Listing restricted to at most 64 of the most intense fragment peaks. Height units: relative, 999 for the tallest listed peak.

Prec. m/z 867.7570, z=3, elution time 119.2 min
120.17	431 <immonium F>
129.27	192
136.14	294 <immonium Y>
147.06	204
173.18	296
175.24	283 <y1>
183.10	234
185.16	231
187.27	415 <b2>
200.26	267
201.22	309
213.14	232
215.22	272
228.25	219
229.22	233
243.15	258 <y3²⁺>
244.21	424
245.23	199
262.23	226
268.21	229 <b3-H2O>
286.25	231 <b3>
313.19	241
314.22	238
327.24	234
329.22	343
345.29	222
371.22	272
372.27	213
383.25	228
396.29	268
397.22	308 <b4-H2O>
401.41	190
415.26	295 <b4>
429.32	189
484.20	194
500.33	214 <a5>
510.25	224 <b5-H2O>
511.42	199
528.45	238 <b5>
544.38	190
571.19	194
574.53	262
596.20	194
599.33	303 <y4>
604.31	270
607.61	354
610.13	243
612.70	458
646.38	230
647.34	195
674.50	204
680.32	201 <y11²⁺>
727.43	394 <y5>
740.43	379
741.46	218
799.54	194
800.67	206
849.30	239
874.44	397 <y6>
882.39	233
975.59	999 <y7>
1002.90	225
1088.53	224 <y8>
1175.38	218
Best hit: EGVEIQNENQTLASITFQNYFR
Confidence in the match: near certain, 99%
Other contenders: n/a
Modifications: none; Mass error: -0.6 ppm; Bond coverage: 12 of 21; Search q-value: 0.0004

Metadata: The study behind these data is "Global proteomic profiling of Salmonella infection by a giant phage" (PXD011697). Recorded for this sample: organism: Salmonella enterica serovar Typhimurium; material: cells; medium: M9CA medium with glucose. The peptides come from proteins digested with trypsin. Which instrument? Orbitrap Fusion Lumos. Fragments were measured at unit resolution, so match them within 0.5 m/z.